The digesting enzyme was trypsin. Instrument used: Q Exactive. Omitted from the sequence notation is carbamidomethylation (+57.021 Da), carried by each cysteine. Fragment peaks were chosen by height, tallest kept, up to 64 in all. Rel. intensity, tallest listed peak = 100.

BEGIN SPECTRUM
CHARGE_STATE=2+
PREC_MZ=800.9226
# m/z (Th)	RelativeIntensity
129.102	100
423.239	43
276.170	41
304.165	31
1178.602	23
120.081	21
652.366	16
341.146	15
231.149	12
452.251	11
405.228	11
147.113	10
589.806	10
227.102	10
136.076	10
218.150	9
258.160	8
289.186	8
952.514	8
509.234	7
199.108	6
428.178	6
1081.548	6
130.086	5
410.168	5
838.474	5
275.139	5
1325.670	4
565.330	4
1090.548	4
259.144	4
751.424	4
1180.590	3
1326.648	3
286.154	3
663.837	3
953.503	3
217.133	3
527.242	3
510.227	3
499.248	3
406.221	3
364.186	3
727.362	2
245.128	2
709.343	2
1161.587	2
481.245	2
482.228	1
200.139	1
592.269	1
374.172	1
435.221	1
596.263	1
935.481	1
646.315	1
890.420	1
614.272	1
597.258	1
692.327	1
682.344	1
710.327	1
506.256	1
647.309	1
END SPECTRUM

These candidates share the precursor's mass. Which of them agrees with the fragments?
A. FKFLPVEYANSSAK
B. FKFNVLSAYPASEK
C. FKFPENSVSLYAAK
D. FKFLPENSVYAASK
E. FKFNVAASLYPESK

Option C, FKFPENSVSLYAAK.

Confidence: 99%
Annotated peaks: 120.081 [F immonium] | 129.102 [y1-H2O] | 130.086 [y1-NH3] | 136.076 [Y immonium] | 147.113 [y1] | 199.108 [int PE-CO] | 200.139 [y2-H2O] | 217.133 [int FP-CO] | 218.150 [y2] | 227.102 [int PE] | 245.128 [int FP] | 258.160 [b2-H2O] | 259.144 [b2-NH3] | 276.170 [b2] | 289.186 [y3] | 341.146 [int PEN] | 364.186 [int SLY] | 374.172 [int FPE] | 405.228 [b3-H2O] | 423.239 [b3] | 428.178 [int PENS] | 435.221 [y4-NH3] | 452.251 [y4] | 527.242 [int PENSV] | 565.330 [y5] | 589.806 [y11^2] | 652.366 [y6] | 751.424 [y7] | 838.474 [y8] | 935.481 [y9-NH3] | 952.514 [y9] | 1081.548 [y10] | 1161.587 [y11-NH3] | 1178.602 [y11] | 1325.670 [y12]